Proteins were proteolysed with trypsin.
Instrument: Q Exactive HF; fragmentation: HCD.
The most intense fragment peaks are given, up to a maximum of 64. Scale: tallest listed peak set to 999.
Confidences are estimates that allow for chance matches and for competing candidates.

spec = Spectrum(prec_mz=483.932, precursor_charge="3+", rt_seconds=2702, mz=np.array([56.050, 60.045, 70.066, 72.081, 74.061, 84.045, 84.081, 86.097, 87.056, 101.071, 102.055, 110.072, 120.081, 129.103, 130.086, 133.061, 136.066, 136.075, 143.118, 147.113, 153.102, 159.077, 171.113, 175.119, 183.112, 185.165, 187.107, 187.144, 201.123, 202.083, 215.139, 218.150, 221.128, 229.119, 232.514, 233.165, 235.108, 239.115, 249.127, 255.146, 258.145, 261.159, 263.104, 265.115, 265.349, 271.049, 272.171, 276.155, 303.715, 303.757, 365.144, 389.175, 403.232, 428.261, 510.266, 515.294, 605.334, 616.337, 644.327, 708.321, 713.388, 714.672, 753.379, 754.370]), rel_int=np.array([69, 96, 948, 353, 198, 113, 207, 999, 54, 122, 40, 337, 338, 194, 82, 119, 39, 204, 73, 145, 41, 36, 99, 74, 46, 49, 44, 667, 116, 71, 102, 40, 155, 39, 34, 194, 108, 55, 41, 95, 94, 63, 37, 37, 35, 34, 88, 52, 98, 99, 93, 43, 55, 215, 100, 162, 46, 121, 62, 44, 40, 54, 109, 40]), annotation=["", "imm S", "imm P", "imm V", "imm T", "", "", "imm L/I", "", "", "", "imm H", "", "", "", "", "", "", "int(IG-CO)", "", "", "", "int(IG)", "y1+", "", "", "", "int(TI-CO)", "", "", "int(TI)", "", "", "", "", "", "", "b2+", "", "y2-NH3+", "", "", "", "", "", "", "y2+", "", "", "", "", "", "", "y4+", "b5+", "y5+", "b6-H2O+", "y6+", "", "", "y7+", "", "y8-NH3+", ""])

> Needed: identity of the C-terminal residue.
R (arginine).

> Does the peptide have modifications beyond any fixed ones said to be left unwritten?
None to report.

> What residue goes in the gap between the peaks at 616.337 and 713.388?
It works out to 97.051, which fits proline (P) (residue mass 97.053).

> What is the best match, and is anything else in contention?
HTTIGLGGPTSGVPR (0.99)

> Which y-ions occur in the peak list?
y1, y2, y4, y5, y6 and y7.

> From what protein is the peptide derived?
Formate--tetrahydrofolate ligase (fhs, A0A3F3H3C6), residues 177 to 191.

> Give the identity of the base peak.
m/z 86.097, ion imm L/I, the immonium ion of leucine or isoleucine.

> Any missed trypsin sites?
No, none.